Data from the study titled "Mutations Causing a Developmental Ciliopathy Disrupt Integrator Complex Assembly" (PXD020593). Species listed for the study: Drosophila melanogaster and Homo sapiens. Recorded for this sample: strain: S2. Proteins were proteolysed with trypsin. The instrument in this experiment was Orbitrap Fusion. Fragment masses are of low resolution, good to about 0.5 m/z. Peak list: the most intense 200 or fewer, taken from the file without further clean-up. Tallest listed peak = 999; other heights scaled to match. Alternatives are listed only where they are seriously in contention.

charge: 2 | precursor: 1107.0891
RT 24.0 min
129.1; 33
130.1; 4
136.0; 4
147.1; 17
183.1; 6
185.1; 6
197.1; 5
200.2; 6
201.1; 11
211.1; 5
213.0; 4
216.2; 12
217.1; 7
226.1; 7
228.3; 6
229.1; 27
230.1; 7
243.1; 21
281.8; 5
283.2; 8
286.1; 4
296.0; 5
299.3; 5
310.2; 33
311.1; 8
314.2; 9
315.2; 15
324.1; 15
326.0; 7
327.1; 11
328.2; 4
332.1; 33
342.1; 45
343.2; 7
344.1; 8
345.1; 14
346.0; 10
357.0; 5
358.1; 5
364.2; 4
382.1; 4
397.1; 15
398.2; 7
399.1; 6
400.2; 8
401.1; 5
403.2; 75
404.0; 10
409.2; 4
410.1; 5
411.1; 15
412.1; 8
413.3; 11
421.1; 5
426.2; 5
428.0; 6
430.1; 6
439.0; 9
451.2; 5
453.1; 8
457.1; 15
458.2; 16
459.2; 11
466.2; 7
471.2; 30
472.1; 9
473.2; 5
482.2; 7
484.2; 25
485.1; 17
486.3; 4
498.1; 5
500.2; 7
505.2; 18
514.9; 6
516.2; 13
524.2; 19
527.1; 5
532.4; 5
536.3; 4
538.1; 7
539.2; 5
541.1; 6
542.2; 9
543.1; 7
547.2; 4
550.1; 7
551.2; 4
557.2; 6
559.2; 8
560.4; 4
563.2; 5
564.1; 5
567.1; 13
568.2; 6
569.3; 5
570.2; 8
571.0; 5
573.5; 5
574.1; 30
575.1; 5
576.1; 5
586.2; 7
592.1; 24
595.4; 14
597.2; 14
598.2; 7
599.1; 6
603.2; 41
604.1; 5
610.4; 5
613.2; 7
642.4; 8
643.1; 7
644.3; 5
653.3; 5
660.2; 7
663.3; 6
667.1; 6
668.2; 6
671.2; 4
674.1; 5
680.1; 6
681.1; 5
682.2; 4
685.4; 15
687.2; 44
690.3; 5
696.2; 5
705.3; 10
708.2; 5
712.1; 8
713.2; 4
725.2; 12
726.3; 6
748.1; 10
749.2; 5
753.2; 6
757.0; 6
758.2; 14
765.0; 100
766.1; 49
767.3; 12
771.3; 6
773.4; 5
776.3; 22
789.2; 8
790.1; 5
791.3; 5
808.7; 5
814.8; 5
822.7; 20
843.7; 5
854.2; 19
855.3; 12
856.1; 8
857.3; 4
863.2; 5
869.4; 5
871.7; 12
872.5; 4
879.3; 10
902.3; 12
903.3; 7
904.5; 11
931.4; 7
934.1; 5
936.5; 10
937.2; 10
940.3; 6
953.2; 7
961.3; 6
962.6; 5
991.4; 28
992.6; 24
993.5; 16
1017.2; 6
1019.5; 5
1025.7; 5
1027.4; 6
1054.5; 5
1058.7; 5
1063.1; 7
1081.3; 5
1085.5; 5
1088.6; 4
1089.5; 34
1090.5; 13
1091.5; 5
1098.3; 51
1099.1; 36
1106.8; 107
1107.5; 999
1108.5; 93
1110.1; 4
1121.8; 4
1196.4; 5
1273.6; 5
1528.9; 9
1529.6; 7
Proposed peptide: EVIEVDPSAGPKPLTIQEYK
Chance of being right: 99%
PTMs: none
Theoretical neutral mass: 2212.1627 Da
Mass error: +0.4 ppm
Matched intensity: 15%
Backbone bonds with an ion: 12 of 19
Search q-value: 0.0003
Protein: ORF1 (sORF, Q8I7Q4)
Protein positions: 23-42
Taxon: Drosophila melanogaster
Interpreted peaks: 129.1 y(1)-H2O, 136.0 imm Y, 147.1 y(1), 201.1 a(2), 211.1 b(2)-H2O, 229.1 b(2), 310.2 y(2), 314.2 a(3), 324.1 b(3)-H2O, 342.1 b(3), 439.0 y(3), 471.2 b(4), 472.1 b(4) iso1, 542.2 a(5), 567.1 y(4), 568.2 y(4) iso1, 570.2 b(5), 685.4 b(6), 765.0 y(14)++, 869.4 b(8), 936.5 y(17)++, 940.3 b(9), 991.4 y(8), 1098.3 parent-H2O++, 1273.6 y(11), 1528.9 y(14)